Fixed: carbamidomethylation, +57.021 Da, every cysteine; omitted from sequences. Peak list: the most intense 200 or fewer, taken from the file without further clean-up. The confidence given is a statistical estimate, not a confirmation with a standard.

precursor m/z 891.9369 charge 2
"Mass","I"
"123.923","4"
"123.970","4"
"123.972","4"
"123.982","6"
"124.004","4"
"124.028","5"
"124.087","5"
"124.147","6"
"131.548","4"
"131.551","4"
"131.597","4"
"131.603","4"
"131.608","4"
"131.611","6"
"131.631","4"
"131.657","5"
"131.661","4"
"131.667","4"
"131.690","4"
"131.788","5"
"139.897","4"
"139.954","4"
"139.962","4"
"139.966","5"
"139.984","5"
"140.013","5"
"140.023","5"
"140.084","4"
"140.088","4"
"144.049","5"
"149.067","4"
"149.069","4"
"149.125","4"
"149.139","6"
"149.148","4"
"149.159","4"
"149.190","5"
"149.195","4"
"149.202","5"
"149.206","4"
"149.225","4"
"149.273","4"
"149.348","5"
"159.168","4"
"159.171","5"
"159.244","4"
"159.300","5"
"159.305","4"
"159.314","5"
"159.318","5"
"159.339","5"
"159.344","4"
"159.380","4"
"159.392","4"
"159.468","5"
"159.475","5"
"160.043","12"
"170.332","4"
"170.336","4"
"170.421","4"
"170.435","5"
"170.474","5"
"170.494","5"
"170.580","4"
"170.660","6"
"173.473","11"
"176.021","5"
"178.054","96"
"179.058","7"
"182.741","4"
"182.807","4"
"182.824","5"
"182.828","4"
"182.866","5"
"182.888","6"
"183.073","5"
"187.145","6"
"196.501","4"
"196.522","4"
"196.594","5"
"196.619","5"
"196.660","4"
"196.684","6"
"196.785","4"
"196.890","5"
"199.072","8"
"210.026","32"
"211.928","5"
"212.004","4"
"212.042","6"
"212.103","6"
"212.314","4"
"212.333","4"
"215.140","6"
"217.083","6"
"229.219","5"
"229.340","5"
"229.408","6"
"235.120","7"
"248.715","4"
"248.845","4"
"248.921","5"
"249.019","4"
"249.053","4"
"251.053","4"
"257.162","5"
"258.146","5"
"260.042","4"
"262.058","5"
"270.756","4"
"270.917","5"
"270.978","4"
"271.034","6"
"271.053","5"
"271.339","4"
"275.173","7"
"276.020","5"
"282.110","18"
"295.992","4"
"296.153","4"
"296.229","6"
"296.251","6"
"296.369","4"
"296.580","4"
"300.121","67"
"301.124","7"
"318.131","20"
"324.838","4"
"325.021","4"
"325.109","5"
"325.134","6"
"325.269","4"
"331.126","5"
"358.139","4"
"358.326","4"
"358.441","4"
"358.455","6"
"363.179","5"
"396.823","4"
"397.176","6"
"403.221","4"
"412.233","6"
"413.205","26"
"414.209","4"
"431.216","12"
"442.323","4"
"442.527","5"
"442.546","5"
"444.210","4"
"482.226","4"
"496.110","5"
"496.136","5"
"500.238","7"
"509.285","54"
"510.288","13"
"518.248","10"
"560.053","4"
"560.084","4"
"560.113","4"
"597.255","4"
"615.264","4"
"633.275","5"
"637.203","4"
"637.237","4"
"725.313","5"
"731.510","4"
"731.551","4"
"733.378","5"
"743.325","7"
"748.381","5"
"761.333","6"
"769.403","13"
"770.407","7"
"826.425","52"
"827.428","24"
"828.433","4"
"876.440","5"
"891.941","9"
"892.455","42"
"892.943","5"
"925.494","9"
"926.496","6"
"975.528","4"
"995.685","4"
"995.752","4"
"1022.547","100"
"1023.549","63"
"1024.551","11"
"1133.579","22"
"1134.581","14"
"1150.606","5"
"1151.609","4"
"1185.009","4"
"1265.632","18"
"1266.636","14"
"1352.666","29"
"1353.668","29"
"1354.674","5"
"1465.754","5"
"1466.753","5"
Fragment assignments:
187.145: int. TL-28
199.072: b2-18
215.140: int. TL
217.083: b2
235.120: int. PH
257.162: y2-18
258.146: y2-17
275.173: y2
300.121: b3-18
301.124: b3-18 M+1
318.131: b3
331.126: int. SDQ
363.179: int. PHQ
403.221: a4
412.233: y3
413.205: b4-18
414.209: b4-18 M+1
431.216: b4
444.210: int. LSDQ
500.238: b5-18
509.285: y4
510.288: y4 M+1
518.248: b5
615.264: b6-18
633.275: b6
733.378: y13(2+)
743.325: b7-18
761.333: b7
769.403: y6
770.407: y6 M+1
826.425: y7
827.428: y7 M+1
828.433: y7 M+2
891.941: parent(2+)
925.494: y8
926.496: y8 M+1
1022.547: y9
1023.549: y9 M+1
1024.551: y9 M+2
1133.579: y10-17
1134.581: y10-17 M+1
1150.606: y10
1151.609: y10 M+1
1265.632: y11
1266.636: y11 M+1
1352.666: y12
1353.668: y12 M+1
1354.674: y12 M+2
1465.754: y13
1466.753: y13 M+1
Interpretation: DTTLSDQPVGPYPHQK - very high
Modified residues: none; Chemical formula: C78H119N21O27; Error: +0.5 ppm; Matched intensity: 47%; Backbone bonds with an ion: 12 of 15; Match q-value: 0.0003; From protein: Hydrazine synthase subunit alpha (kuste2861, Q1Q0T2); Protein positions: 462-477; Taxon: Kuenenia stuttgartiensis; Measured neutral mass: 1781.859 Da; Cleavage: one end was not made by the enzyme

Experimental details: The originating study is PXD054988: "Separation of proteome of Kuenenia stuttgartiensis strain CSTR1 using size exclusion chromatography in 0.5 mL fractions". The sample analysed here came from Candidatus Kuenenia stuttgartensis. Experimental condition: run type: fraction series; strain: CSTR1; material: cell extract; extract: size exclusion fraction F17 (0.5 mL); fraction: F17. Peptides were generated by digestion with trypsin. Measured on Orbitrap Fusion (HCD).